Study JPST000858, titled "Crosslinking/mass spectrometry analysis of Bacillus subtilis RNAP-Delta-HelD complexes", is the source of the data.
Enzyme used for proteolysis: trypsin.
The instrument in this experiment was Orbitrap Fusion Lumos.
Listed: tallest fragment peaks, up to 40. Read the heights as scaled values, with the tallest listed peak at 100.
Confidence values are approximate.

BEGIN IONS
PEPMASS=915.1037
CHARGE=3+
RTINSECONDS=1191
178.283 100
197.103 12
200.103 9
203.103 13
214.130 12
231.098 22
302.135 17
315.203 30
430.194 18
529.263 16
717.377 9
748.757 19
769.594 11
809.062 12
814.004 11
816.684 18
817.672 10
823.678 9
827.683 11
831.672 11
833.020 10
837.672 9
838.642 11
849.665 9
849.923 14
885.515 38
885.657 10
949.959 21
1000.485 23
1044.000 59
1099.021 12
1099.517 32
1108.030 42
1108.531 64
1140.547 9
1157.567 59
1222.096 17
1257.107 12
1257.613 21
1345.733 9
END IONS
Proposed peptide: TEAQVQSTAEAGQDVAKEEQAQEPAK (prob. 90%)
Error: -1.9 ppm
Explained intensity: 51%
Bond coverage: 9 of 25
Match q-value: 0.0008
Neutral mass: 2742.289 Da
Fragment annotation:
m/z 200.10: AQ internal
m/z 203.10: a2
m/z 231.10: b2
m/z 302.14: b3
m/z 315.20: y3
m/z 430.19: b4
m/z 529.26: b5
m/z 849.92: y16++
m/z 949.96: y18++
m/z 1000.49: y19++
m/z 1044.00: y20++
m/z 1099.02: y21-H2O++
m/z 1099.52: y21-NH3++
m/z 1108.03: y21++
m/z 1108.53: y21++ M+1
m/z 1140.55: y10-NH3
m/z 1257.11: y24++
m/z 1257.61: y24++ M+1